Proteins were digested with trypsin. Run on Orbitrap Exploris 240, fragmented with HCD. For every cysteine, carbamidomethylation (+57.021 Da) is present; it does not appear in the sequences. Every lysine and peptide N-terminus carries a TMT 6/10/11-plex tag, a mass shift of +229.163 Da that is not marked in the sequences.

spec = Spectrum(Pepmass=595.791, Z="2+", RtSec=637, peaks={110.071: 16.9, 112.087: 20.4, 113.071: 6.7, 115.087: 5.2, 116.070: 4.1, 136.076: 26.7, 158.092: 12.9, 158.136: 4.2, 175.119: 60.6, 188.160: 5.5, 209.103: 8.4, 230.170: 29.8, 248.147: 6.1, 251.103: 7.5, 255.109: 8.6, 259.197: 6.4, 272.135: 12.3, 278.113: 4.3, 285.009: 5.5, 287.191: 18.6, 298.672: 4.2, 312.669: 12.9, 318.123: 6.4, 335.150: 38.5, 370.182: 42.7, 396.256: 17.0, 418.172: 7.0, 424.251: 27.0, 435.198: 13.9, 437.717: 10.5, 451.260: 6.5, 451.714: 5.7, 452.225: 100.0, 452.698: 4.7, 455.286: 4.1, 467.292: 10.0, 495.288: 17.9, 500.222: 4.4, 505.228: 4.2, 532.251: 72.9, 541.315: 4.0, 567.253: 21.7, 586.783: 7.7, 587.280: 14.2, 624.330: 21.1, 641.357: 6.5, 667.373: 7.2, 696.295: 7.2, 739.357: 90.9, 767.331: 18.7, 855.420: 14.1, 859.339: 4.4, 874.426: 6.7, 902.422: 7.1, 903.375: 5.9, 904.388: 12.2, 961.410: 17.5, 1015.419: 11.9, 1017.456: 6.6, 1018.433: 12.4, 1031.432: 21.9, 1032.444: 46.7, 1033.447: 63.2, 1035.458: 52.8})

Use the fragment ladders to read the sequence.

The 2+ precursor at m/z 595.791 corresponds to a neutral mass of 1189.567 Da.

y ions read from the C-terminal end; the starting point is water plus a proton (19.018):
y1 175.119: +156.101 = R
y3 452.225: +277.106 = perhaps N + Y (order unknown)
y4 567.253: +115.028 = D
y5 696.295: +129.042 = E
y6 767.331: +71.036 = A
y7 904.388: +137.057 = H
Taking the last y ion from MH+ leaves 286.19 = G with the terminal +229.16

b ladder (N-terminus first), start = proton (1.007):
b1 287.191: +286.184 = G with the terminal +229.16
b2 424.251: +137.060 = H
b3 495.288: +71.037 = A
b4 624.330: +129.042 = E
b5 739.357: +115.027 = D
b6 902.422: +163.065 = Y
What is left from the last b ion to MH+ less water: 270.14 = perhaps N + R (order unknown)

The complement of y 175.119 lies 114.04 from b 902.422: N

GHAEDYNR, calculated mass 1189.568 Da, is the peptide that was matched.

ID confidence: very high
Ions assigned: [(452.225, "y3"), (739.357, "b5"), (175.119, "y1"), (370.182, "b5^2"), (230.170, "whole tag"), (424.251, "b2"), (136.076, "Y immonium"), (567.253, "y4"), (624.330, "b4"), (112.087, "R-NH3 immonium"), (767.331, "y6"), (287.191, "b1"), (495.288, "b3"), (396.256, "a2"), (110.071, "H immonium"), (587.280, "precursor-NH3^2"), (435.198, "y3-NH3"), (312.669, "b4^2"), (158.092, "y1-NH3"), (272.135, "y2-NH3"), (904.388, "y7"), (467.292, "a3"), (209.103, "internal HA"), (586.783, "precursor-H2O^2"), (696.295, "y5"), (902.422, "b6"), (874.426, "a6"), (259.197, "a1"), (451.714, "b6^2"), (452.698, "y7^2"), (500.222, "b7-NH3^2"), (278.113, "internal YN")]